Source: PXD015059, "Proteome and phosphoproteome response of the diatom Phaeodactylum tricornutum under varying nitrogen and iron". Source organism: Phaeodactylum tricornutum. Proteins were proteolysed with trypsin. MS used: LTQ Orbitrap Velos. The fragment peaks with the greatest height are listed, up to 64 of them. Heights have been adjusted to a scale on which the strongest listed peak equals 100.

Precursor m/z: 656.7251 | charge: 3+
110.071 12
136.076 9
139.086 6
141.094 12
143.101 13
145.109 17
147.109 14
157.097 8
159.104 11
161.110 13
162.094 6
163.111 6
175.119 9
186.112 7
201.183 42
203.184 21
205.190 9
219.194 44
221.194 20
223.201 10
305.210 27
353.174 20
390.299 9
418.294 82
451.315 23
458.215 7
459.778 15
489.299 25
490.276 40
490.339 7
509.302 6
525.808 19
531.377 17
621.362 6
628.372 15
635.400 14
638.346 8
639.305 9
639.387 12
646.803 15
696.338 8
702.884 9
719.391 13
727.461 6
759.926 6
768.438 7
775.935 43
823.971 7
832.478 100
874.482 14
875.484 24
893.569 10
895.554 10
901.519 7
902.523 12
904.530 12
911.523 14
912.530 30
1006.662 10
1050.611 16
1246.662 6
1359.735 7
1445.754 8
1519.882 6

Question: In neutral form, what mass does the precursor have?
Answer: That works out to 1967.153 Da: (m/z − 1.00728) × 3.

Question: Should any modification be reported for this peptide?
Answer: The answer is yes: an iTRAQ 8-plex tag on the N-terminus, carbamidomethylation on C3 and an iTRAQ 8-plex tag on K11.

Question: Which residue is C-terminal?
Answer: K (lysine).

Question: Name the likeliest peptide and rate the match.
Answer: {"[iTRAQ8plex]-ILC[Carbamidomethyl]ARPPEYLK[iTRAQ8plex]": "near certain, 99%"}

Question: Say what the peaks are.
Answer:
m/z 136.08: Imm-Y
m/z 305.21: tag ion
m/z 390.30: a1
m/z 418.29: b1
m/z 451.32: y1
m/z 459.78: b5^2
m/z 525.81: y6^2
m/z 531.38: b2
m/z 639.39: y8^2
m/z 702.88: b9^2
m/z 719.39: y9^2
m/z 727.46: y3
m/z 775.94: y10^2
m/z 901.52: b5-17
m/z 1050.61: y6

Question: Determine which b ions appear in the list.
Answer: b1, b2, b5 and b9.

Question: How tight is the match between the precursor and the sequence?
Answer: Theoretical m/z 656.7235; mass error +2.4 ppm.